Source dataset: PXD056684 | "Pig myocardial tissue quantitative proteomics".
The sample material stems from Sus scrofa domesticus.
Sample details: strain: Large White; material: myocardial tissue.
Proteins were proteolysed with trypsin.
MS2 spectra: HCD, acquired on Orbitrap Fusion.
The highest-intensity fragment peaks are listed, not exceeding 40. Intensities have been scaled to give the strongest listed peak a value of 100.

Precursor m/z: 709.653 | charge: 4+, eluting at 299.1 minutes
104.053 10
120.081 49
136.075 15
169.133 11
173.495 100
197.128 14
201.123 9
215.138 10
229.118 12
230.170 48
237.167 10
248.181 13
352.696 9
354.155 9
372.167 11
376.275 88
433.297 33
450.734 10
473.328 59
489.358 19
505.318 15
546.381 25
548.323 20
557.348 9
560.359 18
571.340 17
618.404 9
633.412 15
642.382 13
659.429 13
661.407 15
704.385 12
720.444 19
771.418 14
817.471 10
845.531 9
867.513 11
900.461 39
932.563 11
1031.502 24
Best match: (tmt)-LVDM(ox)LSETGLPVIEVTSFVSPK(tmt), probability 90%
Molecular formula: C123[13C]8H217N25[15N]2O39S; Monoisotopic mass: 2834.5757 Da; Intensity explained: 38%; Bonds covered: 7 of 21
Assignments:
  376.275 y1
  473.328 y2
  237.167 y2 2+
  560.359 y3
  659.429 y4
  557.348 b3
  704.385 b4
  817.471 b5
  104.053 imm M
  120.081 imm F
  230.170 cleaved tag
Another precursor seems to contribute: (tmt)-NVQAEEMVEFSSGLK(tmt) (3+), giving y2 489.358, y3 546.381, b3 571.340, y4 633.412, y5 720.444, b5 771.418, y6 867.513, b6 900.461, b7 1031.502